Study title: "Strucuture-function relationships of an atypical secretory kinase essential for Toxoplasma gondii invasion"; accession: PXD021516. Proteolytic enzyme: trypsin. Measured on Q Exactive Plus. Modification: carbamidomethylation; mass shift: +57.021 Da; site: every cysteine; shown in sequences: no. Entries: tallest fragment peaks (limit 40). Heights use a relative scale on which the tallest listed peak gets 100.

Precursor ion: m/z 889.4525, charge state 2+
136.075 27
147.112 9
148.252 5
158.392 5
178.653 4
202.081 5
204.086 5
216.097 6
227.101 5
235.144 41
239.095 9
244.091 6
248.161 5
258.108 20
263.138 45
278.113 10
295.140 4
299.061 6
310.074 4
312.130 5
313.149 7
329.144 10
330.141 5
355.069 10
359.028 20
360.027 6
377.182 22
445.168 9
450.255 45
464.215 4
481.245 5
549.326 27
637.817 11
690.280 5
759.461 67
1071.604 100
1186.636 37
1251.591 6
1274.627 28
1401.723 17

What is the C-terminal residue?
Residue: lysine (K).

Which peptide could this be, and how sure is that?
1. VYNSQDPSQPIVTTTK, probability 0.99

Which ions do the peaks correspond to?
y10 (1071.604); y7 (759.461); y4 (450.255); b2 (263.138); a2 (235.144); y11 (1186.636); y5 (549.326); Imm-Y (136.075); b3 (377.182); y13 (1401.723); internal-YN (278.113); internal-NSQD (445.168); y1 (147.112); internal-PSQ (313.149); internal-SQ (216.097); internal-QD (244.091); internal-NS (202.081); b6-NH3 (690.280); y2 (248.161); internal-NSQ (330.141); internal-NSQ-H2O (312.130); internal-PSQ-H2O (295.140); b4 (464.215)

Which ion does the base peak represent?
m/z 1071.604 is identified as y10, representing the last 10 residues (PSQPIVTTTK), charge 1+.